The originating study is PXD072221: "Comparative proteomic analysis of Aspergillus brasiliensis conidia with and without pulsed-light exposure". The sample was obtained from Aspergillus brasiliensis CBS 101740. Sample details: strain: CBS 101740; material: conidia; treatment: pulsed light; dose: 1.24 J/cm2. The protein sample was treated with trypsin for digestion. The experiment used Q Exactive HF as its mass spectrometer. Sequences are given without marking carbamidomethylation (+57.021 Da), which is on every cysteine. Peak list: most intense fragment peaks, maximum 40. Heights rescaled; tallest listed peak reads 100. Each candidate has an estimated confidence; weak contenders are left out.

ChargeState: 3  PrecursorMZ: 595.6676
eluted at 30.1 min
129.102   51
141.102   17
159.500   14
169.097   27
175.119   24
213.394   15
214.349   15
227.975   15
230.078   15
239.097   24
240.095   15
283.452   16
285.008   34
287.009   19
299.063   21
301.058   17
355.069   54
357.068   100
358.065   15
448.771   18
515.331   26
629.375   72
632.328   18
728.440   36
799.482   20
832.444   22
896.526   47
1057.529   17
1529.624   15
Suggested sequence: LKTGTESATPAVNGVIAR, probability 90%
Formula: C76H133N23O26; Precursor mass error: +1.0 ppm; Matched intensity: 30%; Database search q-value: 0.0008; From protein: Spermatogenesis-associated protein 20-like TRX domain-containing protein (ASPBRDRAFT_194611, A0A1L9UPU2); Protein's organism: Aspergillus brasiliensis; Precursor neutral mass: 1783.981 Da; Residues whose order the peaks leave open: L1-T9, G14-A17
Explained peaks: y6 629.38, y9 896.53, y7 728.44, y5 515.33, y1 175.12, y8 799.48, y9++ 448.77